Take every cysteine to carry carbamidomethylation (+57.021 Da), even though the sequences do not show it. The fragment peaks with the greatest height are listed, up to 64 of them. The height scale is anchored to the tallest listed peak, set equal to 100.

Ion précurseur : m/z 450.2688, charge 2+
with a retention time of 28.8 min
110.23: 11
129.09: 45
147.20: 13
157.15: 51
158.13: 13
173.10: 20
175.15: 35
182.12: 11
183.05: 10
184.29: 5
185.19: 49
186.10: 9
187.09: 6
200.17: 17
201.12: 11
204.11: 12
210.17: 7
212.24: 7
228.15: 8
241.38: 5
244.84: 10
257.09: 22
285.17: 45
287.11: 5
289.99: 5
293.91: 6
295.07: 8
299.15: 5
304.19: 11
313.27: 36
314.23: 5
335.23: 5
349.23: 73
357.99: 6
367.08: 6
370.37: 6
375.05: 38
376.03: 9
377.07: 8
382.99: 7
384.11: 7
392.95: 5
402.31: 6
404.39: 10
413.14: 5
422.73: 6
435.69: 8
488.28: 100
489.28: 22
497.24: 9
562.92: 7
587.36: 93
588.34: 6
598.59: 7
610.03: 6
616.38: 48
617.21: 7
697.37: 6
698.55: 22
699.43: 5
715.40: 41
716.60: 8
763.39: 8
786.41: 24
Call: LAQVIAER
Match confidence: very high, 99%
PTMs: none | Theoretical neutral mass: 898.5236 Da | Intensity explained: 51% | Bonds covered: 7 of 7 | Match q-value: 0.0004 | Observed mass: 898.523 Da
Peak annotations: 175.15 -> y1; 304.19 -> y2; 375.05 -> y3; 488.28 -> y4; 244.84 -> y4²⁺; 587.36 -> y5; 715.40 -> y6; 786.41 -> y7; 185.19 -> b2; 313.27 -> b3; 287.11 -> y2-NH3; 157.15 -> a2; 285.17 -> a3; 376.03 -> y3 iso1; 489.28 -> y4 iso1; 588.34 -> y5 iso1

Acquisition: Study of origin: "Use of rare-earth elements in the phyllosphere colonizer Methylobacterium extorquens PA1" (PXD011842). Sample origin: Methylorubrum extorquens PA1. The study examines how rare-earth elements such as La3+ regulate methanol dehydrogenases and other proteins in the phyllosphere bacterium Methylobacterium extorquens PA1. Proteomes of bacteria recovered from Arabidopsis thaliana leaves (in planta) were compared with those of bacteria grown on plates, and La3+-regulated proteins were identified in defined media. Sample conditions: strain: PA1; material: bacterial cells. Protease: trypsin. For these measurements the instrument was Orbitrap Fusion and fragmentation was done by HCD. Fragments were measured at unit resolution, so match them within 0.5 m/z.